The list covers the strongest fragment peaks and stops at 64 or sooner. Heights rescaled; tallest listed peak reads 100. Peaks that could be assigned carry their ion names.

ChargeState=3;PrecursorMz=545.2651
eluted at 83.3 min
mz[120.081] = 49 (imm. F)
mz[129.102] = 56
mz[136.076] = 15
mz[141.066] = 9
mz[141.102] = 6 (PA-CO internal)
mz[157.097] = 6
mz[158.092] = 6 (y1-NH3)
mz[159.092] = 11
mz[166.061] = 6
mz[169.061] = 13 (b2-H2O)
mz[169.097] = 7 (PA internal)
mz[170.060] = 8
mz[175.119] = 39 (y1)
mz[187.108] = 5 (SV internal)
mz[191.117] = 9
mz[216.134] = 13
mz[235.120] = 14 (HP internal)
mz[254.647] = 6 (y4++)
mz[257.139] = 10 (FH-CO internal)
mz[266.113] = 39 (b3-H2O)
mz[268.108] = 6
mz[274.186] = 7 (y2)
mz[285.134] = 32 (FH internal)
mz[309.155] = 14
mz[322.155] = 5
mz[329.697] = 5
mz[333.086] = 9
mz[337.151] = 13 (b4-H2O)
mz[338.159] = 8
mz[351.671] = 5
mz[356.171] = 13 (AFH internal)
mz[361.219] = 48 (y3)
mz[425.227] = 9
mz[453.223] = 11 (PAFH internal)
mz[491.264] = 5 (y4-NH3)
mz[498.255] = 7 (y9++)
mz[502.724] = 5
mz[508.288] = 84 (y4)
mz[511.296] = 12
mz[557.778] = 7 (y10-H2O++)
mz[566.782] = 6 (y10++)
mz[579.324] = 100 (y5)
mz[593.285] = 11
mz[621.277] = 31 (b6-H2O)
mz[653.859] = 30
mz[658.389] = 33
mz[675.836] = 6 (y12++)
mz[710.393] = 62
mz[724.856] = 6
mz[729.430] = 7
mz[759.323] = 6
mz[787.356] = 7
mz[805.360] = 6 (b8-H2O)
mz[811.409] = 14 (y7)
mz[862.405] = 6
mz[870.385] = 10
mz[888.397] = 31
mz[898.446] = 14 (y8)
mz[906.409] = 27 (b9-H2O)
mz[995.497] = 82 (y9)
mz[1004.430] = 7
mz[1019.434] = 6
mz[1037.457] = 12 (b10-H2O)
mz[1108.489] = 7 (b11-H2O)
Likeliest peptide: EGPAFHPSTMAFSVR
Certainty: confident, 99%
Precursor mass error: +1.0 ppm
Precursor neutral mass: 1632.773 Da
Order not shown by the fragments: E1-P3, A4-F5, T9-M10

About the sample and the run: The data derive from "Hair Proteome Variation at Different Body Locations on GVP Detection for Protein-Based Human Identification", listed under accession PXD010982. Sample organism: Homo sapiens. Conditions of this sample: material: hair. Enzyme used for proteolysis: trypsin. Tandem mass spectra were obtained on Q Exactive by means of HCD fragmentation.